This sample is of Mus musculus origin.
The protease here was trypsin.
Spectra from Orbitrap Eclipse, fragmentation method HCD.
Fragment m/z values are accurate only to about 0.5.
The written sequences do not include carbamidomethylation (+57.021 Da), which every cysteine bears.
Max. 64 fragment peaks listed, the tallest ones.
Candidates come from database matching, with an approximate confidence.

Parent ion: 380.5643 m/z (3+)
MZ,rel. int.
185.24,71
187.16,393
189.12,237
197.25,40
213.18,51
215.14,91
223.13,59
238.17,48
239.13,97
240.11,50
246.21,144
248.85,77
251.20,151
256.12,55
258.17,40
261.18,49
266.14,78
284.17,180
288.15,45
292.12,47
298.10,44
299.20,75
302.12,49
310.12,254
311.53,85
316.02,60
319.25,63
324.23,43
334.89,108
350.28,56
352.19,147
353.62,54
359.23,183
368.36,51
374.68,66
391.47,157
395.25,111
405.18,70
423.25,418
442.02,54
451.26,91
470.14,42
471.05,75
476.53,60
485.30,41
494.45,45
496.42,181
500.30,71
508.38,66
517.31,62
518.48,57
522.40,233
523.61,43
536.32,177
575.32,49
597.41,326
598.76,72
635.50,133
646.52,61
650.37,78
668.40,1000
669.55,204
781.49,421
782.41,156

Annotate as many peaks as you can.
y2 +VK = 246.21, y4 +HL = 496.42, y5 +T = 597.41, y5^2+ = 299.20, y6 +A = 668.40, y6^2+ = 334.89, y9^2+ +STI = 485.30, b3 +GLS = 258.17, b4 or y3 = 359.23, y7^2+ or b8^2+ = 391.47, y7 or b8 = 781.49, y6 iso1 = 669.55

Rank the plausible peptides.
GLSTIATHLVK (0.99)